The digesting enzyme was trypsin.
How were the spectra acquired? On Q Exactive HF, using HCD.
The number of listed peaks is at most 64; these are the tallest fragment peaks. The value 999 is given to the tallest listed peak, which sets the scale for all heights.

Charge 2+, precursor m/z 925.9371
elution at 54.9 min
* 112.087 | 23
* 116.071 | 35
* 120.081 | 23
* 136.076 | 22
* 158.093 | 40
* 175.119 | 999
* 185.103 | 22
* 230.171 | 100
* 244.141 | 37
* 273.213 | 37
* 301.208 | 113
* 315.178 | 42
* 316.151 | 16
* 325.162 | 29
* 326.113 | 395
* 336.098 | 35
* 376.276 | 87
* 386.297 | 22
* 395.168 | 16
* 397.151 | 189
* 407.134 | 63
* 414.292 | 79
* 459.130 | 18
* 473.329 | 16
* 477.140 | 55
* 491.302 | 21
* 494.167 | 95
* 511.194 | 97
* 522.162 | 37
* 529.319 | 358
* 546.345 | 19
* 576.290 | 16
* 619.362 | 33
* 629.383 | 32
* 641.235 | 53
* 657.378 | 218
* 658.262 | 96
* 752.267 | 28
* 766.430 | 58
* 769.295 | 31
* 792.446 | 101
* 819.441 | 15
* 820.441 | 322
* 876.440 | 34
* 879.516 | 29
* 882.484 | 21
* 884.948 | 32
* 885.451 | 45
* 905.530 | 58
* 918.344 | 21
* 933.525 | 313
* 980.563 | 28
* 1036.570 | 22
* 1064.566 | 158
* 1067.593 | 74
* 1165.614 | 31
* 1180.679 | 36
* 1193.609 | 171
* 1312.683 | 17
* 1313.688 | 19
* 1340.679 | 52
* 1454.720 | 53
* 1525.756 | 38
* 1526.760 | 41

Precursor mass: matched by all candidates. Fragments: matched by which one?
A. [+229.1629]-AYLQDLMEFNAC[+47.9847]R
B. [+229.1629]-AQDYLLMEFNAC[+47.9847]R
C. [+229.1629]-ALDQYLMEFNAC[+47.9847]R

Option C.

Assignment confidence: highly likely
Assignments:
- y1, 175.119
- y2, 326.113
- y3, 397.151
- y4, 511.194
- y5, 658.262
- y7, 918.344
- b1, 301.208
- b2, 414.292
- b3, 529.319
- b4, 657.378
- b5, 820.441
- b6, 933.525
- b7, 1064.566
- b8, 1193.609
- b9, 1340.679
- b10, 1454.720
- b11, 1525.756
- y1-17, 158.093
- y4-17, 494.167
- y5-17, 641.235
- y6-18, 769.295
- a1, 273.213
- a2, 386.297
- a4, 629.383
- a5, 792.446
- a6, 905.530
- a7, 1036.570
- a8, 1165.614
- a9, 1312.683
- imm R-17, 112.087
- imm F, 120.081
- imm Y, 136.076
- whole tag, 230.171
- a9 13C, 1313.688
- b11 13C, 1526.760